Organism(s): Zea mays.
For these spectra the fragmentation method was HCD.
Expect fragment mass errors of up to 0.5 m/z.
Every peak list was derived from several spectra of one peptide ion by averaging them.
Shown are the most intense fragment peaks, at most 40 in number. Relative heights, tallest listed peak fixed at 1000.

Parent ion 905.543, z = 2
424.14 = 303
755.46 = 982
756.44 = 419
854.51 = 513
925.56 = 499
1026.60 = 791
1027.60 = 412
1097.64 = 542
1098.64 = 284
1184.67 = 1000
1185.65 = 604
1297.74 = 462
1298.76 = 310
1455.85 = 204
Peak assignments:
424.14,b5-H2O
755.46,y7
756.44,y7 13C
854.51,y8
925.56,y9
1026.60,y10
1027.60,y10 13C
1097.64,y11
1098.64,y11 13C
1184.67,y12
1185.65,y12 13C
1297.74,y13
1298.76,y13 13C
1455.85,y15
Candidate: VAIASALSATAVPSLVLAR
Est. probability: 90%
PTMs: none; Elemental formula: C81H144N22O24; Bonds covered: 8 of 18; Order taken from the database: V1-A4, S5-A6, P13-R19